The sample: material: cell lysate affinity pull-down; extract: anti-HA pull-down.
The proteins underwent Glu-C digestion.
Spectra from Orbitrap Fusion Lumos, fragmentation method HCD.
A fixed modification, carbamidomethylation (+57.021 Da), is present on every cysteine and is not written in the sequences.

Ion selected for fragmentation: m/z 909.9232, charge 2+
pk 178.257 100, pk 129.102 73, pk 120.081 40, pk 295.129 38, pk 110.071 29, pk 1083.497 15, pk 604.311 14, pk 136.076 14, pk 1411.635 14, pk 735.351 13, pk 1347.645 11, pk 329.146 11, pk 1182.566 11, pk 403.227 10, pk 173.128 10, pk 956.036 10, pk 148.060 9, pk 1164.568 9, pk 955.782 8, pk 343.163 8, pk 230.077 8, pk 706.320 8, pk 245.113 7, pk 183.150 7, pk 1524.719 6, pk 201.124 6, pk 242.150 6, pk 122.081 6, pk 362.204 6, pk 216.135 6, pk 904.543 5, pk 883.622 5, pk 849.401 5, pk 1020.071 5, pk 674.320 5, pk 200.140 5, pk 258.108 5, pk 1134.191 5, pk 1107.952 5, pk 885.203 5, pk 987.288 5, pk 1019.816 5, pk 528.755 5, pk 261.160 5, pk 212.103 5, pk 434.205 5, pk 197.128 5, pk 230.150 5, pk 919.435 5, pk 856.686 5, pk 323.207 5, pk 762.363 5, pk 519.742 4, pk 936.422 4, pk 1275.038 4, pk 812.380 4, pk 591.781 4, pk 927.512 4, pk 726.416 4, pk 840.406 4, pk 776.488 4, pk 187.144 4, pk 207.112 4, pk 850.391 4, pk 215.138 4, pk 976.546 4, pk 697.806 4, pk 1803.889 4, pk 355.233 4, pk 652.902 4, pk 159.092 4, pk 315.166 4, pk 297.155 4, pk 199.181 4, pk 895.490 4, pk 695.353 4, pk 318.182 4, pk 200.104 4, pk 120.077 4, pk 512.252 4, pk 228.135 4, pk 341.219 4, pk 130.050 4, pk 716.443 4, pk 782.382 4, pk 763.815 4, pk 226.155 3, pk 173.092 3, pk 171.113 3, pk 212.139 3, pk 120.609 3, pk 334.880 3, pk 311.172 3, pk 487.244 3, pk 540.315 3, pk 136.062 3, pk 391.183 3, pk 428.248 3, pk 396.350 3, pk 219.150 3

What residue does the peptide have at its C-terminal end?
Glutamate [E].

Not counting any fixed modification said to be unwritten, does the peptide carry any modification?
Yes, this peptide carries oxidation on M4.

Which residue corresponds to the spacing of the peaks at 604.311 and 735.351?
Between the peaks lies a gap of 131.040, matching methionine (M), for which the residue mass is 131.040.

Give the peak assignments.
imm F: 120.081
y1-H2O: 130.050
y1: 148.060
b2: 216.135
y2: 295.129
int(VND): 329.146
int(NDI): 343.163
b4: 434.205
b6-CH4SO: 540.315
b11^2: 591.781
b6: 604.311
b13-NH3^2: 697.806
b13^2: 706.320
b7: 735.351
b8: 849.401
b9: 936.422
b10: 1083.497
b11: 1182.566
b13-CH4SO: 1347.645
b13: 1411.635
b14: 1524.719

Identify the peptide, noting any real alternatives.
- SKAM[+15.9949]GIMNSFVNDIFE (confident)

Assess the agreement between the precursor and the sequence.
Expected m/z 909.9237; deviation -0.5 ppm.